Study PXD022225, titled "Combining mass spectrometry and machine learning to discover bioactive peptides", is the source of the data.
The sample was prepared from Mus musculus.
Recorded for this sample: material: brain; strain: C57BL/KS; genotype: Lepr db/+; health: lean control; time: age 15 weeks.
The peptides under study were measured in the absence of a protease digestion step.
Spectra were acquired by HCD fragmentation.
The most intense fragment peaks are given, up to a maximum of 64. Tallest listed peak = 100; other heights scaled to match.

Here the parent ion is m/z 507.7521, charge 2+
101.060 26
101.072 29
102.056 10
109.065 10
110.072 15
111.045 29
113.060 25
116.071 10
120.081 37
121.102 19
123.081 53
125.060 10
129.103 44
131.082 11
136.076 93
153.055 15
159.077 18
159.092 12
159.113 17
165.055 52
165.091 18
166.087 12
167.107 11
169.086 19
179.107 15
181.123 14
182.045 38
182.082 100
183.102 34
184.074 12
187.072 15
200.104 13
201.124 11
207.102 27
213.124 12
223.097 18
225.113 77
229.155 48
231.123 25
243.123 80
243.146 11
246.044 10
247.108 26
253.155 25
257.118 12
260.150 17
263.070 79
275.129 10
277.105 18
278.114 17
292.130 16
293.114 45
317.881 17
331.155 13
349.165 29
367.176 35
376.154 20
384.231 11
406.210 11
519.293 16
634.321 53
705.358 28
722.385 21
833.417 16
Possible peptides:
  KNYLDAQY (prob. 99%)
Error: +7.7 ppm
Matched intensity: 26%
Backbone bonds with an ion: 6 of 7
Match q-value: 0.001
Taxon: Mus musculus
Assigned peaks:
y1	182.082
b2	243.146
b3	406.210
b4	519.293
b4++	260.150
b5	634.321
b6	705.358
b7	833.417
y2-H2O	292.130
y2-NH3	293.114
Q immonium	101.072
Y immonium	136.076